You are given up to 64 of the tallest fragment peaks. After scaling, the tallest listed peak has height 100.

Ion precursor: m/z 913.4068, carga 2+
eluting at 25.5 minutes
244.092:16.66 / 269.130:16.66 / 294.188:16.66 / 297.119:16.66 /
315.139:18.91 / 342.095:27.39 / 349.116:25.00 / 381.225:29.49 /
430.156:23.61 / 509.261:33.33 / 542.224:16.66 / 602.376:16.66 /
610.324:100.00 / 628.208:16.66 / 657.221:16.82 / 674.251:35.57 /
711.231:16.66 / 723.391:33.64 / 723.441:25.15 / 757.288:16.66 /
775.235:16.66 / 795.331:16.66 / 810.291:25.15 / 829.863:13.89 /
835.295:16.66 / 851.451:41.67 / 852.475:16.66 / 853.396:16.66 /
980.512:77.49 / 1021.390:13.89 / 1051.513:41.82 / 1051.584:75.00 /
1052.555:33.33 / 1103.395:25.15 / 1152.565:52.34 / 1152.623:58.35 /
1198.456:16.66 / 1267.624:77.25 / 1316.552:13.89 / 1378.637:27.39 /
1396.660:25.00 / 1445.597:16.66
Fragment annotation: 294.188 is y2 +FK, 381.225 is y3 +S, 509.261 is y4 +Q, 610.324 is y5 +T, 723.391 is y6 +I, 851.451 is y7 +Q, 980.512 is y8 +E, 1051.513 is y9 +A, 1152.565 is y10 +T, 1267.624 is y11 +D, 1396.660 is y12 +E, 244.092 is b2 +EN, 315.139 is b3 +A, 430.156 is b4 +D, 674.251 is b6 +ED, 1103.395 is b10, 1445.597 is b13 +ITQ, 1378.637 is y12-H2O, 297.119 is b3-H2O, 657.221 is b6-NH3, 757.288 is b7-H2O, 1198.456 is b11-H2O
Sequence: ENADEDTAEQITQSFK
Certainty: secure, 99%
Mods: none; Monoisotopic mass: 1824.8014 Da; Bond coverage: 13 of 15; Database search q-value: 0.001; Neutral mass: 1824.799 Da

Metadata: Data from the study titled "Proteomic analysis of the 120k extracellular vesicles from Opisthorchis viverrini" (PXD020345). Sample origin: Opisthorchis viverrini. Sample details: material: 120k extracellular vesicles from adult worm excretory/secretory products; medium: RPMI 1640 with 1% glucose; extract: intravesicular cargo proteins (sonication release); fraction: gel slice 1. Enzyme used for proteolysis: trypsin. Instrument: TripleTOF 6600.